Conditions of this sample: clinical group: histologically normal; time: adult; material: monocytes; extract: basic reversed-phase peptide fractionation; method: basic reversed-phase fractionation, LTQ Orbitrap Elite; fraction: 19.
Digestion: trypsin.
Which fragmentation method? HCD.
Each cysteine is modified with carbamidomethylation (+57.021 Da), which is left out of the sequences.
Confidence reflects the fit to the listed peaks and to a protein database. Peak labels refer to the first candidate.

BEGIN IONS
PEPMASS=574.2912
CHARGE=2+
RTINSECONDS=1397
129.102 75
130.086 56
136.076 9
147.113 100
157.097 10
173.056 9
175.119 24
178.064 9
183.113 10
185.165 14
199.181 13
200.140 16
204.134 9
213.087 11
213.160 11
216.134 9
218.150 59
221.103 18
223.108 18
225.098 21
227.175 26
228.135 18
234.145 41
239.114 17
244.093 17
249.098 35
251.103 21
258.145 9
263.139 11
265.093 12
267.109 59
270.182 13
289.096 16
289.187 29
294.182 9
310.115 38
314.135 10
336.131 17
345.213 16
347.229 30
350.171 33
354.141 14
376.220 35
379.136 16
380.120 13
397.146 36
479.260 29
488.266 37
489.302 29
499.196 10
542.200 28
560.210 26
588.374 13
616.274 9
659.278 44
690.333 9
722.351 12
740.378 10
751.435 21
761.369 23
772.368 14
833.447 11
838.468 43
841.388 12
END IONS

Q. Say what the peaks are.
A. y(1)-H2O at 129.10; y(1)-NH3 at 130.09; imm. Y at 136.08; y(1) at 147.11; b(1) at 173.06; internal VL-CO at 185.17; y(2)-H2O at 200.14; internal VL at 213.16; y(2) at 218.15; internal SY-CO at 223.11; internal HS at 225.10; internal SY at 251.10; internal YV at 263.14; y(3) at 289.19; b(2) at 310.12; internal SYV at 350.17; y(4) at 376.22; b(3)-H2O at 379.14; b(3) at 397.15; y(9)-H2O++ at 479.26; y(9)++ at 488.27; y(5) at 489.30; b(4)-H2O at 542.20; b(4) at 560.21; y(6) at 588.37; b(5) at 659.28; y(7) at 751.44; b(6) at 772.37; y(8) at 838.47; b(7)-H2O at 841.39

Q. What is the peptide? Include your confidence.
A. [Carbamyl]-EHSYVLSAAK
Est. probability: 0.99
Other possibilities: none in contention

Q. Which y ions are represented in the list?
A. y1, y2, y3, y4, y5, y6, y7, y8 and y9.